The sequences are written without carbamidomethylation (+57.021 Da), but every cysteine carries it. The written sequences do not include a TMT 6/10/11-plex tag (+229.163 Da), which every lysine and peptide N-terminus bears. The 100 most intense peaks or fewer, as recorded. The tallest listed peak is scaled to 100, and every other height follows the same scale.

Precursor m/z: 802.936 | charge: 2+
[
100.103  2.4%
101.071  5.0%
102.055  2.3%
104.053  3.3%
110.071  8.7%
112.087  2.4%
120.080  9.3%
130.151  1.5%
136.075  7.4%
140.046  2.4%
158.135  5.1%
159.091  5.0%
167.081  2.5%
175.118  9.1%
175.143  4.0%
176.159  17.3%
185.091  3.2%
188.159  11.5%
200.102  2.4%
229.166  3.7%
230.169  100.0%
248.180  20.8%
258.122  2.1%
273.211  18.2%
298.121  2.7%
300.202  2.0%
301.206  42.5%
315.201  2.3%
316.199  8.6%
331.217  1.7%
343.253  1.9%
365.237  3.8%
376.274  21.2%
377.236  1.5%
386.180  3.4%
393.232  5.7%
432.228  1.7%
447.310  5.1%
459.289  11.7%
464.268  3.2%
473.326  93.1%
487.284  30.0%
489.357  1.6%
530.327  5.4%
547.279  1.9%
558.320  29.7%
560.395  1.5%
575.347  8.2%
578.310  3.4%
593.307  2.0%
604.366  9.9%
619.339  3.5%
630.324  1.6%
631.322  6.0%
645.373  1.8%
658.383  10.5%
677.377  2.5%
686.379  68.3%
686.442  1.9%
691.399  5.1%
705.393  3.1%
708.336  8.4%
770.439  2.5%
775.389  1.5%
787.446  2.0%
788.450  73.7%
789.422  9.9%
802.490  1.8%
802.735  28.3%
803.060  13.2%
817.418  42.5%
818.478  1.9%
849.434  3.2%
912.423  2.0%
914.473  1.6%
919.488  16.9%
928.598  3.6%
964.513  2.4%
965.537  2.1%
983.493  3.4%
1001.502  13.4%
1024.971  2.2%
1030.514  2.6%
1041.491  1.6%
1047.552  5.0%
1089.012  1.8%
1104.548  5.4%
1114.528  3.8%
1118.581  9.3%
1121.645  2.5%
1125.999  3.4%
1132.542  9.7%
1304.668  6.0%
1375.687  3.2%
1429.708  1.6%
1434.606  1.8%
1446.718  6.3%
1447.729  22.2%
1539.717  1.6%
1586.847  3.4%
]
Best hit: AWAQMPSMPK
Estimated confidence: secure, 99%
Molecular formula: C67[13C]8H119N15[15N]2O17S2 | Explained intensity: 69% | Bonds covered: 9 of 9 | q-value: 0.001 | Protein's organism: Nematostella vectensis | Neutral mass: 1603.857 Da
Fragment ions:
376.274 → y1
473.326 → y2
604.366 → y3
691.399 → y4
788.450 → y5
919.488 → y6
1047.552 → y7
1118.581 → y8
1304.668 → y9
301.206 → b1
487.284 → b2
558.320 → b3
686.379 → b4
817.418 → b5
914.473 → b6
1001.502 → b7
1132.542 → b8
770.439 → y5-H2O
1030.514 → y7-NH3
983.493 → b7-H2O
1114.528 → b8-H2O
273.211 → a1
459.289 → a2
530.327 → a3
658.383 → a4
789.422 → a5
1104.548 → a8
167.081 → int(PS-H2O)
185.091 → int(PS)
200.102 → int(AQ)
258.122 → int(WA)
386.180 → int(WAQ)
101.071 → Imm-Q
104.053 → Imm-M
159.091 → Imm-W
230.169 → cleaved tag

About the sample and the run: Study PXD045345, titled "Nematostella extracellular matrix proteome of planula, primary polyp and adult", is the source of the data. Taxonomy: Nematostella vectensis. Mesoglea decellularized with N-lauryl-sarcosinate and water washes; proteins solubilized in 1 M DTT at 90 °C, TCA precipitated, SP3 trypsin digestion, TMT10plex labelling pooled as TMT9plex, offline high pH RP fractionation, LC-MS/MS on Q Exactive. The sample: material: decellularized mesoglea (extracellular matrix). The sample was digested using trypsin. Acquisition was done on Q Exactive.